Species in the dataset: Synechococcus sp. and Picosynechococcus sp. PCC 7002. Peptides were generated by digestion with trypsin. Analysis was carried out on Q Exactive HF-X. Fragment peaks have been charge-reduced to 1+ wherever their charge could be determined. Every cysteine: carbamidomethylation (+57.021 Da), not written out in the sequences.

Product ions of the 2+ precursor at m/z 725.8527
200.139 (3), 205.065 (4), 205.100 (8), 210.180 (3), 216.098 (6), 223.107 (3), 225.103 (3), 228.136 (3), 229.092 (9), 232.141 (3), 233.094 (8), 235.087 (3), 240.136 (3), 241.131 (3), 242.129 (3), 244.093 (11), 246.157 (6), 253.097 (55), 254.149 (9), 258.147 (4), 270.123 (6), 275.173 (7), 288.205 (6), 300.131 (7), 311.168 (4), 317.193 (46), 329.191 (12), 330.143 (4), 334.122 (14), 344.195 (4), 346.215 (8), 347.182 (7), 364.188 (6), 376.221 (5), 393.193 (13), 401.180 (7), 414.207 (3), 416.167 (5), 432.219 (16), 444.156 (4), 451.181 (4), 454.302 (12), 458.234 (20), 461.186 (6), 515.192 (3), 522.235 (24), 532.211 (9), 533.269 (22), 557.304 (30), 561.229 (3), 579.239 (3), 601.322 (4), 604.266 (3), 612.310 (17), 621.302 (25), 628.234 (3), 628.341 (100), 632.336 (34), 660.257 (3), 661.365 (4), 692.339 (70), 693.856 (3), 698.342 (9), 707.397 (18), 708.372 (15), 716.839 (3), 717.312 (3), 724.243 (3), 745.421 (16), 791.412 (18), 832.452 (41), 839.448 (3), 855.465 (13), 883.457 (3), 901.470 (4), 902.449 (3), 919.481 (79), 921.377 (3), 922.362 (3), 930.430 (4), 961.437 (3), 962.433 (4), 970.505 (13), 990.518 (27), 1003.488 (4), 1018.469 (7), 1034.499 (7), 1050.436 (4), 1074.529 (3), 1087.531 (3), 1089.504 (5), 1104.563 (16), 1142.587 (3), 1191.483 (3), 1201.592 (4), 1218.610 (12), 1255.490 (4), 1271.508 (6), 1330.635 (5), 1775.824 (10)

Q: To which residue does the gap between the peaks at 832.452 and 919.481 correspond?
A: For a gap of 87.029, the match is serine (S), with residue mass 87.032.

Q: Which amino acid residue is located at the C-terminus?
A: The residue is arginine (R).

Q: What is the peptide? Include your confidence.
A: {"MTNNASSIVTN[Deamidated]AAR": 0.99}

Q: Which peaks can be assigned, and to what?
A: 246.16: y2+, 317.19: y3+, 432.22: y4+, 533.27: y5+, 632.34: y6+, 745.42: y7+, 832.45: y8+, 919.48: y9+, 990.52: y10+, 1104.56: y11+, 1218.61: y12+, 233.09: b2+, 461.19: b4+, 532.21: b5+, 414.21: y4-H2O+, 901.47: y9-H2O+, 902.45: y9-NH3+, 1087.53: y11-NH3+, 1201.59: y12-NH3+, 444.16: b4-NH3+, 515.19: b5-NH3+, 205.10: a2+, 716.84: parent-H2O++, 300.13: internal NNA, 330.14: internal TNN, 401.18: internal TNNA

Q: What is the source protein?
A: C-phycocyanin subunit beta (cpcB, P03944, Picosynechococcus sp.), residues 44 to 57.

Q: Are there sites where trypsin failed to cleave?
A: No.